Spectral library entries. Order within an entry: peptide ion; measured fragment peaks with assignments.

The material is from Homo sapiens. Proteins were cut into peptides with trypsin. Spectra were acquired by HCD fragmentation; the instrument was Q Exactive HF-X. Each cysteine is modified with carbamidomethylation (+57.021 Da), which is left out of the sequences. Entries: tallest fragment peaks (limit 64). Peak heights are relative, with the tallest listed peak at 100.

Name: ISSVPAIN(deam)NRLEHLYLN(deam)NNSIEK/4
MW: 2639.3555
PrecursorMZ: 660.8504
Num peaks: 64
110.072 10 H immonium
129.103 8 y1-H2O
130.087 5 y1-NH3
136.076 5 Y immonium
141.103 30 internal PA-CO
147.113 14 y1
159.113 42 internal SV-CO
169.098 48 internal PA
173.129 63 a2
175.072 8 internal SS
183.113 10 b2-H2O
187.108 8 internal SV
201.124 50 b2
240.136 5
249.160 6 internal LY-CO
252.135 20
256.130 22
258.145 11 y2-H2O
270.146 41 b3-H2O
276.156 15 y2
277.156 6 internal LY
282.180 10 internal PAI
288.155 9 b3
301.299 9
341.220 8
359.228 7
369.213 12 b4-H2O
397.209 23 internal PAIN(deam)
476.274 4 y4
509.778 9
523.774 33
564.293 5
564.544 5
566.318 15
580.316 32
590.319 7 y5
619.990 7 y15^3
622.976 9
648.349 4 b12^2
704.359 18 y6
718.393 8
746.383 11
752.057 100 y19^3
775.901 5
776.407 5
819.388 25 y7
885.443 7
890.444 5
909.477 5
921.464 5
924.462 6
929.478 28 y15^2
932.472 23 y8
978.478 4 y16-NH3^2
986.995 29 y16^2
1043.536 15 y17^2
1046.544 7
1054.523 5
1079.052 8 y18^2
1079.551 12 y18^2 13C
1095.535 20 y9
1118.565 5 y19-H2O^2
1127.587 31 y19^2
1208.611 6 y10
Assignment confidence: fairly high
Could also be: ISSVPAINN(deam)RLEHLYLN(deam)NNSIEK (very low)

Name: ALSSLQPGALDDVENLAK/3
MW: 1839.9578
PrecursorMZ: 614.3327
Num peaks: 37
100.134 13
101.707 13
110.356 14
147.115 17 y1
155.082 17 internal PG
157.134 100 a2
173.129 15
185.129 52 b2
201.125 24 y2-NH3
218.150 22 y2
226.119 31 internal QP
229.120 15 internal LD
242.152 17 internal LQ
270.147 39
301.283 50
301.325 28
445.276 26 y4
459.178 20
524.265 17
543.644 17
550.660 14
558.629 16
560.154 17
567.307 22
573.133 14
573.648 15
574.318 43 y5
586.633 18
621.324 28 y12^2
673.392 21 y6
788.402 31
903.443 52 y8
1089.641 21
1241.639 16 y12
1242.640 23 y12 13C
1306.767 16
1795.394 16
Assignment confidence: high